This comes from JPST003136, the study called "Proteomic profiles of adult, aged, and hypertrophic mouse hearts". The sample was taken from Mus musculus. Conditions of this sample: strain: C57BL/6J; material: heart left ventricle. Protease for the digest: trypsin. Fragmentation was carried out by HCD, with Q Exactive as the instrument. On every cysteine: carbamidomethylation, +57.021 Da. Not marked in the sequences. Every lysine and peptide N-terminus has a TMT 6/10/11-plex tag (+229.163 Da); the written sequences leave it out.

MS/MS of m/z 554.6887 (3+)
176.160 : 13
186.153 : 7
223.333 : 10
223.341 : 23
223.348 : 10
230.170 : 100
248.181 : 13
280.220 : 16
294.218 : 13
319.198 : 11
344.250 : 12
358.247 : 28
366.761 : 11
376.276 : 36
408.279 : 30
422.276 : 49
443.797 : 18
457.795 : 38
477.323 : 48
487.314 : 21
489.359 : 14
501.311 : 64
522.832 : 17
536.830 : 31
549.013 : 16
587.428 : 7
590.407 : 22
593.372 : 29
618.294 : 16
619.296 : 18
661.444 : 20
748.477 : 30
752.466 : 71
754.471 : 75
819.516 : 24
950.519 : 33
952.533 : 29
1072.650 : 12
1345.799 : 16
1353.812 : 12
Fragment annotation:
376.276 y1 +K
477.323 y2 +T
590.407 y3 +I
661.444 y4 +A
748.477 y5 +S
819.516 y6 +A
587.428 b1 +K
294.218 b1(2+)
358.247 b2(2+) +Q
422.276 b3(2+) +Q
457.795 b4(2+) +A
501.311 b5(2+) +S
1072.650 b6 +A
536.830 b6(2+)
593.372 b7(2+) +I
549.013 parent-17(3+)
230.170 tag ion
Rank 1: KQQASAITK
Estimated confidence: 0.99
Mods: only the fixed ones | Molecular formula: C65[13C]12H135N16[15N]3O20 | Precursor error: -0.1 ppm | Source protein: Myozenin-2 (Myoz2, Q9JJW5) | Protein positions: 12-20 | Taxon: Mus musculus | Precursor neutral mass: 1661.044 Da | Order not shown by the fragments: none